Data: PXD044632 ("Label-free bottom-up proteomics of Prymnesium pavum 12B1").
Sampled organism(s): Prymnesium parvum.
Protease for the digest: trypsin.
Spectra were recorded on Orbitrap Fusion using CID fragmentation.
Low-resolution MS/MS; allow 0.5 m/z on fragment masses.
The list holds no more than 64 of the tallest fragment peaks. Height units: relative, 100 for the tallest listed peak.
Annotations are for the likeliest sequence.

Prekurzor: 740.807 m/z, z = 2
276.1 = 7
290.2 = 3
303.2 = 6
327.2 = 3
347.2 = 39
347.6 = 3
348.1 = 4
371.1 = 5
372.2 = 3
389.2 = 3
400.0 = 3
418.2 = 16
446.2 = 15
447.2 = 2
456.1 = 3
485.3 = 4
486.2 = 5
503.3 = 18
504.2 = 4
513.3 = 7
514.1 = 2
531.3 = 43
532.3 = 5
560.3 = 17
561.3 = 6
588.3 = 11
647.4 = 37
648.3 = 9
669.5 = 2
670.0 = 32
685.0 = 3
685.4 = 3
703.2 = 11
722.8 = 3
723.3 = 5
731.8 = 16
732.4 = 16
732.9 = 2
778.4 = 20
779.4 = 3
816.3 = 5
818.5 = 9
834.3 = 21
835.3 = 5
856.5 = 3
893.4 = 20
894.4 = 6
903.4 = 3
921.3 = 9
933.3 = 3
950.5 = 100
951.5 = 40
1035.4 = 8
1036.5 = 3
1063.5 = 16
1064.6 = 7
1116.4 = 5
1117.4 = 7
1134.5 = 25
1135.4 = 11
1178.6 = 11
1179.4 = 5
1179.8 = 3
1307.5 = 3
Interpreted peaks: [(290.2, "y2+"), (347.2, "y3+"), (446.2, "y4+"), (560.3, "y5+"), (647.4, "y6+"), (778.4, "y7+"), (893.4, "y8+"), (950.5, "y9+"), (1063.5, "y10+"), (1178.6, "y11+"), (670.0, "y12++"), (303.2, "b3+"), (418.2, "b4+"), (531.3, "b5+"), (588.3, "b6+"), (703.2, "b7+"), (834.3, "b8+"), (921.3, "b9+"), (1035.4, "b10+"), (1134.5, "b11+"), (513.3, "b5-H2O+"), (685.4, "b7-H2O+"), (816.3, "b8-H2O+"), (903.4, "b9-H2O+"), (1116.4, "b11-H2O+"), (1117.4, "b11-NH3+"), (503.3, "a5+"), (731.8, "precursor-H2O++"), (514.1, "b5-H2O+ isotope"), (561.3, "y5+ isotope"), (648.3, "y6+ isotope"), (779.4, "y7+ isotope"), (835.3, "b8+ isotope"), (894.4, "y8+ isotope"), (951.5, "y9+ isotope"), (1036.5, "b10+ isotope"), (1064.6, "y10+ isotope"), (1135.4, "b11+ isotope"), (1179.4, "y11+ isotope")]
Rank 1: AAC(+57.02)DIGDMSNVGDR [firm, 99%]
Mods: carbamidomethylation on C3 | Formula: C56H93N19O24S2 | Share of listed intensity explained: 85% | Backbone bonds with an ion: 11 of 13 | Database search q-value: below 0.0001 | Source protein: Dynactin subunit 6 (AB1Y20_013688, A0AB34IHC6) | Measured neutral mass: 1479.599 Da